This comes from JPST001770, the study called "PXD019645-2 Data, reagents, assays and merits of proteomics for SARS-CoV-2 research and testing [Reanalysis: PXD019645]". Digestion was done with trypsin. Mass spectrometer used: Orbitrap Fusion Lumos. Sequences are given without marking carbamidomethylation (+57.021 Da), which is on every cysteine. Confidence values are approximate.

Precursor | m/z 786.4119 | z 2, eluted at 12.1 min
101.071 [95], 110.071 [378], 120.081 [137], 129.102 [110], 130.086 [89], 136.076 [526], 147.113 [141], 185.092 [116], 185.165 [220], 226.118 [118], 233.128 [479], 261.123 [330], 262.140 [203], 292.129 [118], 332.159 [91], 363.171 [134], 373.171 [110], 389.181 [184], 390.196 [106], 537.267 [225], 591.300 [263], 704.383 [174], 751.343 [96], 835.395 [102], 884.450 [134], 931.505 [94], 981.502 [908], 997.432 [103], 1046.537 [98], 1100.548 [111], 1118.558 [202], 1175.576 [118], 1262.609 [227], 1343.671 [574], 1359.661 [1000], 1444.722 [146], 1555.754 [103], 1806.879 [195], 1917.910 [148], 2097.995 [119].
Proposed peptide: VIPSEDNLISEVEK, high
Modifications: none | Chemical formula: C68H114N16O26 | Calculated mass: 1570.8090 Da | Precursor mass error: +0.1 ppm | Explained intensity: 29% | Cleavages seen: 8 of 13 | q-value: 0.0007 | Measured neutral mass: 1570.809 Da | Residues the ladder does not order: V1-I2, N7-L8, S10-E13
Explained peaks:
147.113  y1
591.300  y5
704.383  y6
931.505  y8
1046.537  y9
1175.576  y10
1262.609  y11
1359.661  y12
129.102  y1-H2O
130.086  y1-NH3
185.165  a2